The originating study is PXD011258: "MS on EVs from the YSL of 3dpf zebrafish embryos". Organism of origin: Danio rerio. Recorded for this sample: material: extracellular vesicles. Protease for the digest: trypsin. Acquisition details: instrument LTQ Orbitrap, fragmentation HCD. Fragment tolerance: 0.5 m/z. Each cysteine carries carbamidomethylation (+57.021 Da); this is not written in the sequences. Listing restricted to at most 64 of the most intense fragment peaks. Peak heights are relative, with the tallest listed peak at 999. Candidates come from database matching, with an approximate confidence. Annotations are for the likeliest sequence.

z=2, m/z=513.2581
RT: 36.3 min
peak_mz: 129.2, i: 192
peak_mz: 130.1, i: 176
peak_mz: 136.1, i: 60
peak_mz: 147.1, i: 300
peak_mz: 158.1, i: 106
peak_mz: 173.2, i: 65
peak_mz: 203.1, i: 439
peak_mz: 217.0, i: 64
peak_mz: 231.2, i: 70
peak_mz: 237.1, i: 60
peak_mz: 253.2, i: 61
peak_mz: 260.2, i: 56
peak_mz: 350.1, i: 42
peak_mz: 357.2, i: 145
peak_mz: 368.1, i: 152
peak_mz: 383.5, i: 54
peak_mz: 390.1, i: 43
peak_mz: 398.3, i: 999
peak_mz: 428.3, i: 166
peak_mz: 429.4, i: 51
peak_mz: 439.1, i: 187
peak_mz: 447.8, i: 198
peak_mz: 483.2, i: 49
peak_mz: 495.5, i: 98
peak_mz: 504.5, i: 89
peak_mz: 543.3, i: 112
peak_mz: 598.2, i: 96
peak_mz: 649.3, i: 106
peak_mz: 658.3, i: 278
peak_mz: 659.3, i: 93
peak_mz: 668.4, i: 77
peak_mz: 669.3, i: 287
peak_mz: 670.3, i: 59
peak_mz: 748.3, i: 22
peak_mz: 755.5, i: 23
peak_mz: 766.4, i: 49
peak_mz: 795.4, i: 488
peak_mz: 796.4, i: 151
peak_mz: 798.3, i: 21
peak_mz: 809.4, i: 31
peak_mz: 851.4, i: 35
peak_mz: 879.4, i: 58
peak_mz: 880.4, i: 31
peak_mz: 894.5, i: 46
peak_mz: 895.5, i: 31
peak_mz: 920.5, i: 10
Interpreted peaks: {"y1": 147.1, "y2": 260.2, "y3": 357.2, "y4": 428.3, "y5": 543.3, "y6": 658.3, "y7": 795.4, "y7^2+": 398.3, "y8": 894.5, "y8^2+": 447.8, "b2": 231.2, "b3": 368.1, "b4": 483.2, "b5": 598.2, "b6": 669.3, "b7": 766.4, "b8": 879.4, "y1-18": 129.2, "b3-18": 350.1, "b7-18": 748.3, "a2": 203.1, "a8": 851.4, "prec-18^2+": 504.5, "y4 isotope": 429.4, "y6 isotope": 659.3, "b6 isotope": 670.3, "y7 isotope": 796.4, "b8 isotope": 880.4, "y8 isotope": 895.5}
Match: MVHDDAPLK (confidence 99%)
Calculated monoisotopic mass: 1024.5012 Da
Matched intensity: 79%
Bond coverage: 8 of 8
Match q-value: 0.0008
Order not fixed by the main ion series: none